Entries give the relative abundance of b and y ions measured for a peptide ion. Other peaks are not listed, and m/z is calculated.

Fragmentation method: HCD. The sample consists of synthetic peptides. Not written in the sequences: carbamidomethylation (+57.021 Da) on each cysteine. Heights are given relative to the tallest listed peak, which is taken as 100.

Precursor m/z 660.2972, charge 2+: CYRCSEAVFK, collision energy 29
[147.113,44] "y1+"
[294.181,75] "y2+"
[393.250,6] "y3+"
[428.657,9] "b6++"
[464.176,33] "b7++"
[464.287,7] "y4+"
[480.202,2] "b3+"
[513.710,8] "b8++"
[856.308,23] "b6+"
[927.345,55] "b7+"
[1026.413,100] "b8+"
[1173.482,32] "b9+"

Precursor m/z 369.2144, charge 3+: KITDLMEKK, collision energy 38
[147.113,68] "y1+"
[242.186,15] "b2+"
[275.208,100] "y2+"
[343.234,4] "b3+"
[404.250,10] "y3+"
[458.261,16] "b4+"
[535.291,12] "y4+"
[571.345,3] "b5+"
[648.375,6] "y5+"

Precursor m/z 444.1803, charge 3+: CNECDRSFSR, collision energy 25
[175.119,7] "y1+"
[248.629,2] "y4++"
[262.151,9] "y2+"
[275.081,9] "b2+"
[326.680,10] "y5++"
[384.193,21] "y6++"
[404.123,4] "b3+"
[409.219,5] "y3+"
[464.209,41] "y7++"
[496.251,6] "y4+"
[528.730,100] "y8++"
[585.751,66] "y9++"

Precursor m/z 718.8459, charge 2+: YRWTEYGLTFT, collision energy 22
[120.066,7] "y1+"
[267.134,72] "y2+"
[320.172,6] "b2+"
[368.182,19] "y3+"
[478.717,3] "b7++"
[481.266,3] "y4+"
[506.251,2] "b3+"
[535.259,15] "b8++"
[538.287,5] "y5+"
[585.783,50] "b9++"
[607.299,5] "b4+"
[637.314,3] "y10++"
[659.317,20] "b10++"
[701.350,14] "y6+"
[736.341,22] "b5+"
[830.393,2] "y7+"
[899.405,23] "b6+"
[956.426,15] "b7+"
[1069.510,76] "b8+"
[1117.520,3] "y9+"
[1170.558,100] "b9+"
[1317.626,9] "b10+"

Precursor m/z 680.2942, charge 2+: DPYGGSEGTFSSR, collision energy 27
[175.119,2] "y1+"
[213.087,25] "b2+"
[262.151,3] "y2+"
[349.183,6] "y3+"
[376.150,16] "b3+"
[433.172,13] "b4+"
[490.193,7] "b5+"
[492.723,1] "y10++"
[496.251,6] "y4+"
[574.254,11] "y11++"
[577.225,4] "b6+"
[597.299,5] "y5+"
[622.781,20] "y12++"
[654.321,24] "y6+"
[706.268,3] "b7+"
[763.289,1] "b8+"
[783.363,15] "y7+"
[864.337,1] "b9+"
[870.395,15] "y8+"
[927.417,34] "y9+"
[984.438,100] "y10+"
[1011.405,1] "b10+"
[1098.438,1] "b11+"
[1147.501,34] "y11+"

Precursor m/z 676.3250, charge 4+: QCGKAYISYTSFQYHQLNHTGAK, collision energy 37
[147.113,91] "y1+"
[275.171,61] "y3+"
[376.219,99] "y4+"
[503.265,37] "y9++"
[513.278,51] "y5+"
[584.797,31] "y10++"
[627.321,69] "y6+"
[708.313,36] "b6+"
[722.360,72] "y12++"
[740.405,60] "y7+"
[765.876,80] "y13++"
[805.401,33] "y21+++"
[816.400,88] "y14++"
[868.464,77] "y8+"
[941.448,69] "y16++"
[1005.522,100] "y9+"
[1168.586,71] "y10+"
[1530.745,29] "y13+"

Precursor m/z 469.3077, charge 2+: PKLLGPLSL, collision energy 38
[132.102,73] "y1+"
[219.134,100] "y2+"
[226.155,43] "b2+"
[303.702,8] "b6++"
[332.218,1] "y3+"
[339.239,33] "b3+"
[360.244,1] "b7++"
[429.271,5] "y4+"
[452.323,17] "b4+"
[486.292,5] "y5+"
[509.345,33] "b5+"
[606.397,21] "b6+"
[719.481,16] "b7+"
[806.513,7] "b8+"
[840.555,3] "y8+"

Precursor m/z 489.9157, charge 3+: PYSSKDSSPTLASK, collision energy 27
[147.113,8] "y1+"
[234.145,13] "y2+"
[261.123,23] "b2+"
[282.145,1] "b5++"
[305.182,12] "y3+"
[308.687,34] "y6++"
[339.658,16] "b6++"
[348.155,5] "b3+"
[352.203,4] "y7++"
[383.174,9] "b7++"
[418.266,8] "y4+"
[426.690,10] "b8++"
[435.187,3] "b4+"
[475.217,1] "b9++"
[517.280,10] "y10++"
[519.314,12] "y5+"
[525.741,5] "b10++"
[560.796,11] "y11++"
[563.282,4] "b5+"
[582.283,5] "b11++"
[604.312,100] "y12++"
[616.366,67] "y6+"
[617.801,4] "b12++"
[661.317,2] "b13++"
[678.309,3] "b6+"
[685.844,95] "y13++"
[703.398,14] "y7+"
[765.341,2] "b7+"
[790.430,15] "y8+"
[852.373,9] "b8+"
[905.457,19] "y9+"
[1033.552,2] "y10+"
[1050.474,2] "b10+"
[1120.584,1] "y11+"

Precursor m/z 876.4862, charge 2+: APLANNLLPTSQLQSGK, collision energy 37
[147.113,22] "y1+"
[169.097,56] "b2+"
[204.134,14] "y2+"
[282.181,53] "b3+"
[291.166,33] "y3+"
[353.218,13] "b4+"
[419.225,24] "y4+"
[532.309,23] "y5+"
[581.304,10] "b6+"
[694.388,14] "b7+"
[747.400,23] "y7+"
[945.500,100] "y9+"
[1058.584,31] "y10+"

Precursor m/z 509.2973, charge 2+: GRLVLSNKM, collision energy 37
[150.058,50] "y1+"
[214.130,19] "b2+"
[278.153,37] "y2+"
[426.282,66] "b4+"
[539.366,85] "b5+"
[626.398,87] "b6+"
[740.441,100] "b7+"
[868.536,17] "b8+"

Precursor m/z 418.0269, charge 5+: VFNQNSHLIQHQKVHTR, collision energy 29
[175.119,96] "y1+"
[247.144,15] "b2+"
[256.651,14] "y4++"
[276.167,34] "y2+"
[361.187,16] "b3+"
[384.727,20] "y6++"
[413.226,70] "y3+"
[453.257,65] "y7++"
[466.269,34] "y11+++"
[495.280,50] "y12+++"
[512.294,79] "y4+"
[517.286,43] "y8++"
[533.294,64] "y13+++"
[573.828,68] "y9++"
[613.994,100] "y15+++"
[630.370,70] "y10++"
[640.389,73] "y5+"
[698.900,39] "y11++"
[742.416,36] "y12++"
[768.448,34] "y6+"
[799.437,53] "y13++"